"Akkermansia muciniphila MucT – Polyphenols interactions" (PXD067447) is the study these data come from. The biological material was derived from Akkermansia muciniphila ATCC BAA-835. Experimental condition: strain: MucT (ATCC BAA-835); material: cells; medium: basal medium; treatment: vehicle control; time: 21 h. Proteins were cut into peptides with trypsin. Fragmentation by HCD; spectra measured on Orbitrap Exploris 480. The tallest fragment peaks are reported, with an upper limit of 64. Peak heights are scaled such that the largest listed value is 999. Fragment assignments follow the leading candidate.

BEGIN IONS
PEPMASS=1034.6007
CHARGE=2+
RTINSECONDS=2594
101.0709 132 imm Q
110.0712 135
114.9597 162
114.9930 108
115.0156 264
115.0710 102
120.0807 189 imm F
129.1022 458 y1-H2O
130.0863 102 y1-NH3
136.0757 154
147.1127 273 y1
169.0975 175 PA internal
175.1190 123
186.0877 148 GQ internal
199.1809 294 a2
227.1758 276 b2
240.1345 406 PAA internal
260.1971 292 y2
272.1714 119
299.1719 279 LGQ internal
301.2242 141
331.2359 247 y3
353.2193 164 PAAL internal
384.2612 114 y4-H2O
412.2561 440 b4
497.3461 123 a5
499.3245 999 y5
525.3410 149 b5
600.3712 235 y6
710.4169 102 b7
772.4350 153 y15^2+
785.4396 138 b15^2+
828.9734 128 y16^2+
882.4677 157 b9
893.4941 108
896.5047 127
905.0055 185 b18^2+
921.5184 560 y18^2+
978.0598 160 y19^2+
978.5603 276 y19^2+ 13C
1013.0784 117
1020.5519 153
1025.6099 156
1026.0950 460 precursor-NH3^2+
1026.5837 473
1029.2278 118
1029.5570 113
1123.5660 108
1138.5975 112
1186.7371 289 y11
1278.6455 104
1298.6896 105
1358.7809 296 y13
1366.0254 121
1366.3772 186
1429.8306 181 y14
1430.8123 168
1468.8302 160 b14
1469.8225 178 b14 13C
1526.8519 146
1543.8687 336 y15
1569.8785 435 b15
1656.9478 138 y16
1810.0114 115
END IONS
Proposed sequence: ILGQLNAGDLFRGLTPAALK
Confidence: near certain
Alternative assignments: none close
Theoretical neutral mass: 2067.1841 Da; Precursor error: +1.3 ppm; Intensity explained: 72%; From protein: Methionine--tRNA ligase (Amuc_2103, B2UPN4); Location: 490-509; Species: Akkermansia muciniphila; Observed mass: 2067.187 Da; Order not fixed by the main ion series: G3-Q4, G8-D9, L10-L14, P16-A17